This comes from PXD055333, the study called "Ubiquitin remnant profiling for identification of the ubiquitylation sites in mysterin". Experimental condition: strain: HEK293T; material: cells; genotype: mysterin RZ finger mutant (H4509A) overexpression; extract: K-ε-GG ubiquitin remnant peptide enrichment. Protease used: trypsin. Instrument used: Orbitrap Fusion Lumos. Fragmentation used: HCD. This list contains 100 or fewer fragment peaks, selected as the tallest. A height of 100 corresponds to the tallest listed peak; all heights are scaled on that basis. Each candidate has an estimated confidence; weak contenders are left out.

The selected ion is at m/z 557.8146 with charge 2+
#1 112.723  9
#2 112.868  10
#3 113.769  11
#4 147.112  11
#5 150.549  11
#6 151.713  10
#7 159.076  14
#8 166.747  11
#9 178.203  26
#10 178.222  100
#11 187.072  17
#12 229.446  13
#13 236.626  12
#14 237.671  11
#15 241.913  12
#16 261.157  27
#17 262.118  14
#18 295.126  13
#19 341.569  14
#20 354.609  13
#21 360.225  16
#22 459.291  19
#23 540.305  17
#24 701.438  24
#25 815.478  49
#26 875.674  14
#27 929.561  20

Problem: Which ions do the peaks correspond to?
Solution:
| m/z | ion |
|---|---|
| 147.112 | y1 +K |
| 261.157 | y2 +N |
| 360.225 | y3 +V |
| 459.291 | y4 +V |
| 701.438 | y5 +K(gg) |
| 815.478 | y6 +N |
| 187.072 | b2 +GE |
| 159.076 | a2 |

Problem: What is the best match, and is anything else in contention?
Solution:
* GEINK(gg)VVNK (99%)